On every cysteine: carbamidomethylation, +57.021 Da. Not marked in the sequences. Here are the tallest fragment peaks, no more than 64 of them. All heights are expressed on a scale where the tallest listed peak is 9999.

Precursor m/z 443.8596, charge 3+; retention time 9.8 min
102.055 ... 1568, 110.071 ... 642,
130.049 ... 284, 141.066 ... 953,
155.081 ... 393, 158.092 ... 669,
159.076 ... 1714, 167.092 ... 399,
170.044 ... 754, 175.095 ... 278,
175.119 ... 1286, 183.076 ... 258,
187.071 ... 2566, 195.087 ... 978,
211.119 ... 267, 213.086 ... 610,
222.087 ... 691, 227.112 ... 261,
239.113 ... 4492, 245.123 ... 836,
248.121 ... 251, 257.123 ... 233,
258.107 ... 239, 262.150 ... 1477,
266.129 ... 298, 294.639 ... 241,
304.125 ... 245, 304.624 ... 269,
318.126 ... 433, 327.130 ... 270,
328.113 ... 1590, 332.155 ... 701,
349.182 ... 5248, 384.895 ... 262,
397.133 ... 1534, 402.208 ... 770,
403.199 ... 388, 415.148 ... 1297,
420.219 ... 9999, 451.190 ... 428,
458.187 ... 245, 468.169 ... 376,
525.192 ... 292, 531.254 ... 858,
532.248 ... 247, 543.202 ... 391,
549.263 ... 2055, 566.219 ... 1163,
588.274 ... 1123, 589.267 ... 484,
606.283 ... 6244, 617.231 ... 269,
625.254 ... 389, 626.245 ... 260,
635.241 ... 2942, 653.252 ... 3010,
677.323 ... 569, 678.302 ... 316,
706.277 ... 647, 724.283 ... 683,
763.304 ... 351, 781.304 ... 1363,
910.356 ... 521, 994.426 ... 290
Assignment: THPDDSAGEASSR (confidence 99%)
Modifications: none
Elemental formula: C51H80N18O24
Precursor error: -1.7 ppm
Peak labels:
102.055 ... 1568 = immonium E, 110.071 ... 642 = immonium H,
130.049 ... 284 = unassigned, 141.066 ... 953 = internal SA-H2O,
155.081 ... 393 = unassigned, 158.092 ... 669 = y1-NH3+,
159.076 ... 1714 = internal SA, 167.092 ... 399 = unassigned,
170.044 ... 754 = unassigned, 175.095 ... 278 = y3++,
175.119 ... 1286 = y1+, 183.076 ... 258 = unassigned,
187.071 ... 2566 = internal GE, 195.087 ... 978 = unassigned,
211.119 ... 267 = a2+, 213.086 ... 610 = internal PD,
222.087 ... 691 = unassigned, 227.112 ... 261 = unassigned,
239.113 ... 4492 = b2+, 245.123 ... 836 = y2-NH3+,
248.121 ... 251 = unassigned, 257.123 ... 233 = unassigned,
258.107 ... 239 = internal AGE, 262.150 ... 1477 = y2+,
266.129 ... 298 = y5-H2O++, 294.639 ... 241 = y6-H2O++,
304.125 ... 245 = unassigned, 304.624 ... 269 = unassigned,
318.126 ... 433 = b6-H2O++, 327.130 ... 270 = b6++,
328.113 ... 1590 = internal PDD, 332.155 ... 701 = y3-NH3+,
349.182 ... 5248 = y3+, 384.895 ... 262 = unassigned,
397.133 ... 1534 = unassigned, 402.208 ... 770 = y4-H2O+,
403.199 ... 388 = unassigned, 415.148 ... 1297 = internal PDDS,
420.219 ... 9999 = y4+, 451.190 ... 428 = b4+,
458.187 ... 245 = unassigned, 468.169 ... 376 = unassigned,
525.192 ... 292 = unassigned, 531.254 ... 858 = y5-H2O+,
532.248 ... 247 = unassigned, 543.202 ... 391 = internal PDDSAG,
549.263 ... 2055 = y5+, 566.219 ... 1163 = b5+,
588.274 ... 1123 = y6-H2O+, 589.267 ... 484 = unassigned,
606.283 ... 6244 = y6+, 617.231 ... 269 = unassigned,
625.254 ... 389 = a6+, 626.245 ... 260 = unassigned,
635.241 ... 2942 = b6-H2O+, 653.252 ... 3010 = b6+,
677.323 ... 569 = y7+, 678.302 ... 316 = unassigned,
706.277 ... 647 = b7-H2O+, 724.283 ... 683 = b7+,
763.304 ... 351 = b8-H2O+, 781.304 ... 1363 = b8+,
910.356 ... 521 = b9+, 994.426 ... 290 = unassigned

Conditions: Experimental condition: run type: standard. The data were collected using HCD fragmentation. Origin: chemical peptide synthesis.